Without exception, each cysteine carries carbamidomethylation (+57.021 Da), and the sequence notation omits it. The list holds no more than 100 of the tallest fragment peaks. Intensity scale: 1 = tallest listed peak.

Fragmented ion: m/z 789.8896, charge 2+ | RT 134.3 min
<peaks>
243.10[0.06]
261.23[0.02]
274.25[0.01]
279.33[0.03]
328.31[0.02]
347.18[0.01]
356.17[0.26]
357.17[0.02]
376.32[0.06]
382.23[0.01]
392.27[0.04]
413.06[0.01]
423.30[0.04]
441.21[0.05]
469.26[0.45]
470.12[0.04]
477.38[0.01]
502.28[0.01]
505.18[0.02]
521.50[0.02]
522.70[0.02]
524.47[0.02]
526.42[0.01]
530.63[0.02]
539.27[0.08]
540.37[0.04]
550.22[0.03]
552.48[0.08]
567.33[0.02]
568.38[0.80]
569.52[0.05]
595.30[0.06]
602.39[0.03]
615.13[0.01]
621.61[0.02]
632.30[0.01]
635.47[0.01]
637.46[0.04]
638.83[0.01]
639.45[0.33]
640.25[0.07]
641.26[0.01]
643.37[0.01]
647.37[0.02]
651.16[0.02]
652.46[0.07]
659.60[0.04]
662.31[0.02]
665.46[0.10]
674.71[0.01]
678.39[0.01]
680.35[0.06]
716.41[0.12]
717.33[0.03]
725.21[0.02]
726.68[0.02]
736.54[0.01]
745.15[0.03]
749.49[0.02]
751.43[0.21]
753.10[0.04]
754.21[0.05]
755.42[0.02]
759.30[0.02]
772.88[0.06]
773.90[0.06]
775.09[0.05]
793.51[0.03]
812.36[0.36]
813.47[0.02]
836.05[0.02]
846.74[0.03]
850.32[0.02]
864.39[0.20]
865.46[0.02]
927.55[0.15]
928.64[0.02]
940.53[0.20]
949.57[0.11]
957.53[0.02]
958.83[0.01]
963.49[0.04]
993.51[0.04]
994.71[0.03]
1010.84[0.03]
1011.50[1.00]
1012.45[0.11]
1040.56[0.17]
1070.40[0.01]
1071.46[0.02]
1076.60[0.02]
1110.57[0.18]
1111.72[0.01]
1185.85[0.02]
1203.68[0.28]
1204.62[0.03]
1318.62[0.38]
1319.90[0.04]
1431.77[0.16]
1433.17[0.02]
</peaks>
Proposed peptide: (+26.02)-TDLLVAQCLYDLE
Probability correct: 90%
Close rivals: n/a
Modified residues: an acetaldehyde adduct on the N-terminus
Monoisotopic mass: 1577.7647 Da
Precursor mass error: -0.0 ppm
Explained intensity: 67%
Backbone bonds with an ion: 11 of 12
Source protein: Small ribosomal subunit protein eS7 (rps7, Q10101)
Species: Schizosaccharomyces pombe
Measured neutral mass: 1577.765 Da
Order not shown by the fragments: T1-D2
Assignments: 243.10 = b(2), 356.17 = b(3), 357.17 = b(3) isotope, 376.32 = y(3), 469.26 = b(4), 470.12 = b(4) isotope, 539.27 = y(4), 568.38 = b(5), 569.52 = b(5) isotope, 639.45 = b(6), 652.46 = y(5), 812.36 = y(6), 813.47 = y(6) isotope, 927.55 = b(8), 928.64 = b(8) isotope, 940.53 = y(7), 993.51 = y(8)-H2O, 1011.50 = y(8), 1012.45 = y(8) isotope, 1040.56 = b(9), 1110.57 = y(9), 1111.72 = y(9) isotope, 1203.68 = b(10), 1204.62 = b(10) isotope, 1318.62 = b(11), 1431.77 = b(12)

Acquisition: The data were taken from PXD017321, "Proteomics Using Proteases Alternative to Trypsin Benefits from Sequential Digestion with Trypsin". Sample organism: Schizosaccharomyces pombe OY26. Experimental condition: strain: oy26; material: whole cell lysate; extract: in-gel digest with GluC. Enzymatic digestion was performed using Glu-C. Fragmentation by CID; spectra measured on LTQ Orbitrap Elite. Low-resolution MS/MS; allow 0.5 m/z on fragment masses.